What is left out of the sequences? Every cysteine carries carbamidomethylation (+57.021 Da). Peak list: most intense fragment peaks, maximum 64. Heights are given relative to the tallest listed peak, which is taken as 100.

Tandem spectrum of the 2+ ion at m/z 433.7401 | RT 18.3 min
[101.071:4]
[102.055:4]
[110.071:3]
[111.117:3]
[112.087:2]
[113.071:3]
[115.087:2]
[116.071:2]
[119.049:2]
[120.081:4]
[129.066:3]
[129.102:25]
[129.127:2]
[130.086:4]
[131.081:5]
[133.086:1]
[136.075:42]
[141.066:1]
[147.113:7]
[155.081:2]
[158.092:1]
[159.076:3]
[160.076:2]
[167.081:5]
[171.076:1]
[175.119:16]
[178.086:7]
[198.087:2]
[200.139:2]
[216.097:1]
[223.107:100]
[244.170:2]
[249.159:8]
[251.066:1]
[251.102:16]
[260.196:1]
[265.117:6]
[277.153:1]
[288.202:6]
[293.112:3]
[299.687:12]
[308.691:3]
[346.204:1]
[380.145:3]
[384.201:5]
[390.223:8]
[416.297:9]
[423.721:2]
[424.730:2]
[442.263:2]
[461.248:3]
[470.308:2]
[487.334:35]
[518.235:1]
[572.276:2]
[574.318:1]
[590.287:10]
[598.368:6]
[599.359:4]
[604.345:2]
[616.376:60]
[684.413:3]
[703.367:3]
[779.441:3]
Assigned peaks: 175.119 y1+, 288.202 y2+, 416.297 y3+, 487.334 y4+, 244.170 y4++, 616.376 y5+, 308.691 y5++, 779.441 y6+, 390.223 y6++, 251.102 b2+, 380.145 b3+, 158.092 y1-NH3+, 470.308 y4-NH3+, 598.368 y5-H2O+, 299.687 y5-H2O++, 223.107 a2+, 424.730 precursor-H2O++, 200.139 AK internal, 265.117 YE-CO internal, 293.112 YE internal, 442.263 EAKL internal, 102.055 imm. E, 112.087 imm. R-NH3, 136.075 imm. Y
Rank 1: SYEAKLR (0.99)
Mods: none | Formula: C38H63N11O12 | Theoretical neutral mass: 865.4658 Da | Precursor mass error: -0.1 ppm | Share of listed intensity explained: 70% | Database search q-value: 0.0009 | Source protein: Ribosomal L1 domain-containing protein 1 (RSL1D1, O76021) | Position in protein: 141-147 | Organism: Homo sapiens | Observed mass: 865.466 Da

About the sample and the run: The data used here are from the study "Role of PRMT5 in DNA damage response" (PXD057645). Organism: Homo sapiens. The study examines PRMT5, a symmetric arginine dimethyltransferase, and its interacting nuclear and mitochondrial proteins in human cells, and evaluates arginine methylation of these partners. The protease here was trypsin. MS/MS on Orbitrap Exploris 240, fragmentation by HCD.